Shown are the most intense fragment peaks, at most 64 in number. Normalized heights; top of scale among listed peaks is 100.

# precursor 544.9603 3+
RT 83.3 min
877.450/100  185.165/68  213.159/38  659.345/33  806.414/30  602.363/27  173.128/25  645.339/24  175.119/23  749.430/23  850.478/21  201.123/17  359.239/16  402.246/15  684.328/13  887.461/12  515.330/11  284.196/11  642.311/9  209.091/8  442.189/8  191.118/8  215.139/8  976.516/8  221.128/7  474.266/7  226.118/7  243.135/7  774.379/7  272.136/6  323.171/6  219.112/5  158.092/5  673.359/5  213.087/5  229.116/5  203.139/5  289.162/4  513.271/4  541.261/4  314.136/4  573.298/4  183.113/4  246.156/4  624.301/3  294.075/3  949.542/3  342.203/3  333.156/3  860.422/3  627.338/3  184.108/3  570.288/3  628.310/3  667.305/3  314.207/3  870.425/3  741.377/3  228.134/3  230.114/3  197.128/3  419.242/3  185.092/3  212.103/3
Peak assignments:
  175.119 y1+ +R
  289.162 y2+ +N
  402.246 y3+ +I
  515.330 y4+ +L
  602.363 y5+ +S
  749.430 y6+ +F
  850.478 y7+ +T
  949.542 y8+ +V
  684.328 b6+
  158.092 y1-NH3+
  272.136 y2-NH3+
  226.118 b2-NH3+
  323.171 b3-NH3+
  219.112 b4-H2O++
  667.305 b6-NH3+
  314.136 int. PDT
  314.207 int. SLI
  541.261 int. PDTQV
  642.311 int. PDTQVT
Plausible peptides:
#1 NKPDTQVTFSLINR	0.99
Modified residues: none
Elemental formula: C71H117N21O23
Mass error: -2.5 ppm
Share of listed intensity explained: 27%
Bond coverage: 8 of 13
Precursor neutral mass: 1631.859 Da

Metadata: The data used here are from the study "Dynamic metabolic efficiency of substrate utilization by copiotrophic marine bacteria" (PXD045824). Species listed for the study: Alteromonas macleodii and Ruegeria pomeroyi DSS-3. Sample conditions: strain: DSS-3; material: cells; medium: acetate. The protein sample was treated with trypsin for digestion. The mass spectrometer was Orbitrap Fusion.